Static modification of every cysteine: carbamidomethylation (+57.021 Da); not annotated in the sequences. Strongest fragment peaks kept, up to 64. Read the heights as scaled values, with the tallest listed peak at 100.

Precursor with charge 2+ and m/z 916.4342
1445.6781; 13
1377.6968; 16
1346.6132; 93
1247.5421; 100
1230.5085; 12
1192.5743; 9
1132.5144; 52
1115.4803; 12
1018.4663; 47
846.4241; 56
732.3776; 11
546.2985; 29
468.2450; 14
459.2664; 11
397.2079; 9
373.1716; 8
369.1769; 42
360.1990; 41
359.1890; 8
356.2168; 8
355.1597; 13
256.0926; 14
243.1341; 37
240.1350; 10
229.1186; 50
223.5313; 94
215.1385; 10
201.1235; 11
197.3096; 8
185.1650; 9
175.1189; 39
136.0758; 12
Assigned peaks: y1 at 175.1189, a2 at 201.1235, b2 at 229.1186, y3 at 360.1990, b4-H2O at 369.1769, int(DASV) at 373.1716, y4 at 459.2664, b5-H2O at 468.2450, y5 at 546.2985, y6 at 732.3776, y7 at 846.4241, y9 at 1018.4663, y10-NH3 at 1115.4803, y10 at 1132.5144, y11-NH3 at 1230.5085, y11 at 1247.5421, y12 at 1346.6132, y13 at 1445.6781
Matches:
* LDASVVDNGDNWSVGQR (secure, 99%)
Modified residues: none; Error: +2.3 ppm; Explained intensity: 71%; Backbone bonds with an ion: 12 of 16; Protein match: ABC-type xenobiotic transporter (KK1_006871, A0A151U4F1); Protein positions: 1326-1342; Protein's organism: Cajanus cajan; Observed mass: 1830.854 Da

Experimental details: The sample was prepared from Cajanus cajan. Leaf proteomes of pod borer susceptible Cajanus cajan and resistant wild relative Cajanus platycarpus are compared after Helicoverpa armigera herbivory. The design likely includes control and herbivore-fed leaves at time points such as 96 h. Conditions of this sample: material: leaf. For digestion, trypsin was used. Tandem mass spectra were obtained on Q Exactive HF.